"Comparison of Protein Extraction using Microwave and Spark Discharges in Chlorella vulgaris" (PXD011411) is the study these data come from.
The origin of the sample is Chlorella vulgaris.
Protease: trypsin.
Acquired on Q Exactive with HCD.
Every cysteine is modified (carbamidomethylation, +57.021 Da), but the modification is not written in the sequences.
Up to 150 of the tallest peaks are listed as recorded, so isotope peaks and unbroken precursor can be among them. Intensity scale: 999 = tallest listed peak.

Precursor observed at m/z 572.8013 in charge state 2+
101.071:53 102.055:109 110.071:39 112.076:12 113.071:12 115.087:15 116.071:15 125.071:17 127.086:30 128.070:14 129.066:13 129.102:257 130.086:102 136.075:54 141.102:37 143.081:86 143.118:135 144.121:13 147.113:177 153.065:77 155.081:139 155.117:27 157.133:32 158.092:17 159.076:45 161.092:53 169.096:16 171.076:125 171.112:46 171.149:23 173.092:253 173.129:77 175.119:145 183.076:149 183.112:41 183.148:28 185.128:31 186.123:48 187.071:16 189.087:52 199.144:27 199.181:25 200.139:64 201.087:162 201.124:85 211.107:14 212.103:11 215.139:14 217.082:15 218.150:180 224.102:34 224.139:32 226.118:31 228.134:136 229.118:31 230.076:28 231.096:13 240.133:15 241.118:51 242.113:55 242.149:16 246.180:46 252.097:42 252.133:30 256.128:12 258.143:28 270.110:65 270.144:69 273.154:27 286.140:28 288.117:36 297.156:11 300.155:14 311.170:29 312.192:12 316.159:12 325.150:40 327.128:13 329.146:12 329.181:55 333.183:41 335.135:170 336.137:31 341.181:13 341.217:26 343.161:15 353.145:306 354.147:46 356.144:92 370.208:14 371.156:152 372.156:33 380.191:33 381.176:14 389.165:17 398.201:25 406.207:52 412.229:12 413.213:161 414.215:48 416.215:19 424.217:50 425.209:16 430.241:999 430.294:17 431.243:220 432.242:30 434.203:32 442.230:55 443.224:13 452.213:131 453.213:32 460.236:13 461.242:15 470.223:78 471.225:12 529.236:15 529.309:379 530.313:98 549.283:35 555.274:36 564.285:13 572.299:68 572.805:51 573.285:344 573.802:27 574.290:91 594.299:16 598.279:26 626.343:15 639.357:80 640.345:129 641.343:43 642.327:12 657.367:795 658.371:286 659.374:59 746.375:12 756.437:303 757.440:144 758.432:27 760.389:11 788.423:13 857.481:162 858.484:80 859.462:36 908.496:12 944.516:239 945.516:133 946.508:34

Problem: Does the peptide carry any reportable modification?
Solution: No modifications to list.

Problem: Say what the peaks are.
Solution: 175.12 y1 +R, 430.24 y4 +PGT, 529.31 y5 +V, 657.37 y6 +Q, 756.44 y7 +V, 857.48 y8 +T, 944.52 y9 +S, 201.09 b2 +EA, 288.12 b3 +S, 389.17 b4 +T, 158.09 y1-NH3, 316.16 y3-NH3, 412.23 y4-H2O, 413.21 y4-NH3, 639.36 y6-H2O, 640.35 y6-NH3, 370.21 y7-NH3(2+), 183.08 b2-H2O, 270.11 b3-H2O, 371.16 b4-H2O, 470.22 b5-H2O, 598.28 b6-H2O, 102.06 a1, 173.09 a2, 564.29 p-NH3(2+), 572.81 p(2+), 127.09 PG-CO internal, 155.08 PG internal, 159.08 AS internal, 161.09 ST-CO internal, 171.08 ST-H2O internal, 173.13 TV-CO internal, 183.11 TV-H2O internal, 189.09 ST internal, 200.14 VQ-CO internal, 201.12 TV internal, 228.13 VQ internal, 256.13 PGT internal, 311.17 TVQ-H2O internal, 329.18 TVQ internal, 416.22 STVQ internal, 101.07 imm Q, 372.16 b4-H2O iso1, 414.22 y4-NH3 iso1, 431.24 y4 iso1, 471.23 b5-H2O iso1, 530.31 y5 iso1, 641.34 y6-NH3 iso1, 658.37 y6 iso1, 659.37 y6 iso2, 757.44 y7 iso1, 858.48 y8 iso1, 945.52 y9 iso1

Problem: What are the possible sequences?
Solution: EASTVQVPGTR
Est. probability: 99%